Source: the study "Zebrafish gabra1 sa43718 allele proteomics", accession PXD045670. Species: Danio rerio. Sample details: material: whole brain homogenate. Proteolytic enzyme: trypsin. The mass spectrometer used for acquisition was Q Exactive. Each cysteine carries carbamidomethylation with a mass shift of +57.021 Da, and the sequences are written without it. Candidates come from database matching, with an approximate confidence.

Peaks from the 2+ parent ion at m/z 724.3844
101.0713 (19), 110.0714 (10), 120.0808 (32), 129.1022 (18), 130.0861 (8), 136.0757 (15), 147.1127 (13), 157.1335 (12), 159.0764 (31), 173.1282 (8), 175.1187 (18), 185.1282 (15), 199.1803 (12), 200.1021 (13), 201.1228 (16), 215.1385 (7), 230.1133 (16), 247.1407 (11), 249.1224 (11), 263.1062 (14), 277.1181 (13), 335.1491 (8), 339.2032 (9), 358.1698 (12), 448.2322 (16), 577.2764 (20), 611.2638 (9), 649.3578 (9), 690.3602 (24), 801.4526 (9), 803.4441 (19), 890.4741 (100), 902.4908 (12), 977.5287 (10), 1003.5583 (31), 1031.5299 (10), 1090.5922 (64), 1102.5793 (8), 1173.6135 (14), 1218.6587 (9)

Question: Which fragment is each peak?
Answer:
890.4741  y7
1090.5922  y9
159.0764  b2
1003.5583  y8
690.3602  y5
577.2764  y4
101.0713  Q immonium
803.4441  y6
175.1187  y1
448.2322  y3
230.1133  b3
201.1228  internal SI
200.1021  internal AQ
358.1698  b4
1218.6587  y10
173.1282  internal SI-CO
335.1491  y2

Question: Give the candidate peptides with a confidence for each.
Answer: TGAQSISLLELCR (prob. 99%)
Further peaks fit a co-eluting peptide: FEAAETLEEAALR [z=2] - b2 277.1181, y8 902.4908, y9 1031.5299, y10 1102.5793, y11 1173.6135